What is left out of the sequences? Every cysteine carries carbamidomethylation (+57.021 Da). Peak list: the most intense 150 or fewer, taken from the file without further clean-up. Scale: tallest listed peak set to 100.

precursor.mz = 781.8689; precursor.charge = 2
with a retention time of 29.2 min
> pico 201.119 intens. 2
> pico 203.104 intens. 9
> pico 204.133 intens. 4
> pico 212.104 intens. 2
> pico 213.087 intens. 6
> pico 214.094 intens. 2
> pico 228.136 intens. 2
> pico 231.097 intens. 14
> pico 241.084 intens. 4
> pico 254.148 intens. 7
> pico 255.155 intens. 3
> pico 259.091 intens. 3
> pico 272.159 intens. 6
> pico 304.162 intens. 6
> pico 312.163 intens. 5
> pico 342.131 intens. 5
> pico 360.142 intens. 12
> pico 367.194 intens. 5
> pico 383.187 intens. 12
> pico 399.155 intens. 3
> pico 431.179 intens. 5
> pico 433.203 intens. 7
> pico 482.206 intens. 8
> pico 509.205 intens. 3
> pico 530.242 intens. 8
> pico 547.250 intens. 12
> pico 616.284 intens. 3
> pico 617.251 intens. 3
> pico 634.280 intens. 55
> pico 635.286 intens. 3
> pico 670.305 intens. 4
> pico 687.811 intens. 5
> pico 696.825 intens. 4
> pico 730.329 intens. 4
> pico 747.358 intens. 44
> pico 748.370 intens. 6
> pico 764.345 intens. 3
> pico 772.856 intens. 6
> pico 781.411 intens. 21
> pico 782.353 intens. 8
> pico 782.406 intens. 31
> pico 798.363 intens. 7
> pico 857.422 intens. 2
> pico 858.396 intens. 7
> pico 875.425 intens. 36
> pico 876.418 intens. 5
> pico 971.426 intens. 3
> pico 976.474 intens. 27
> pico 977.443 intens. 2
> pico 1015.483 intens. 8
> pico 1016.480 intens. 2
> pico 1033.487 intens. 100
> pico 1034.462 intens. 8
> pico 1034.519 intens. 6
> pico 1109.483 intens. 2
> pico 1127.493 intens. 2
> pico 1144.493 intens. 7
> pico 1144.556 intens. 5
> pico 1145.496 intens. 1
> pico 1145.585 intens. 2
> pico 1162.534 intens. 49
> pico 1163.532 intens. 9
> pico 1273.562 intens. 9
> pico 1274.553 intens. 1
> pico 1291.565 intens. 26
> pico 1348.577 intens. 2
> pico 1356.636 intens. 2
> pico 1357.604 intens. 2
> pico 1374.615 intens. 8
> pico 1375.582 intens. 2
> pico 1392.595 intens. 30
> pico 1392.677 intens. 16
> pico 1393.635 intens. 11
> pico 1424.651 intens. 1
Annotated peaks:
- y2 +ER, 304.16
- y3 +E, 433.20
- y4 +N, 547.25
- y5 +S, 634.28
- y6 +L, 747.36
- y7 +Q, 875.43
- y8 +T, 976.47
- y9 +G, 1033.49
- y10 +E, 1162.53
- y11 +E, 1291.57
- y12 2+ +T, 696.83
- b3 +AVT, 272.16
- b5 +EE, 530.24
- y5-NH3, 617.25
- y6-NH3, 730.33
- y7-H2O, 857.42
- y7-NH3, 858.40
- y9-H2O, 1015.48
- y11-H2O, 1273.56
- y12-H2O, 1374.62
- y12-NH3, 1375.58
- y12-H2O 2+, 687.81
- b3-H2O, 254.15
- b4-H2O, 383.19
- b7-H2O, 670.31
- b8-H2O, 798.36
- p-H2O 2+, 772.86
- internal-TE-CO, 203.10
- internal-TE-H2O, 213.09
- internal-TE, 231.10
- internal-EE-H2O, 241.08
- internal-EE, 259.09
- internal-TEE-H2O, 342.13
- internal-TEE, 360.14
- y5 13C, 635.29
- y9-H2O 13C, 1016.48
- y10 13C, 1163.53
Suggested sequence: AVTEEGTQLSNEER (confidence 0.99)
Modifications: none
Calculated monoisotopic mass: 1561.7220 Da
Precursor error: +0.8 ppm
Explained intensity: 70%
Backbone bonds with an ion: 11 of 13
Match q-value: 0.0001
Protein match: 14-3-3 domain-containing protein (LOC110525153, A0A8L0DLV6)
Species: Oncorhynchus mykiss
Observed mass: 1561.723 Da
Residues the ladder does not order: A1-V2, E13-R14

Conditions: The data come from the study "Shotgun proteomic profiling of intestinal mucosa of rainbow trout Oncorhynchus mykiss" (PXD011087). Sample organism: Oncorhynchus mykiss. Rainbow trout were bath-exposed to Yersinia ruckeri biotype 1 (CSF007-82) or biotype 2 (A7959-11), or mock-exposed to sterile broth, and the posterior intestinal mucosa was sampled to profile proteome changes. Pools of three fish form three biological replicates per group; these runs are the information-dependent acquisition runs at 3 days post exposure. Conditions of this sample: material: posterior intestinal mucosa; treatment: Yersinia ruckeri biotype 1 (CSF007-82) bath exposure; time: 3 days post exposure; extract: FASP tryptic digest. Digestion of the proteins employed trypsin. These spectra were measured on TripleTOF 5600.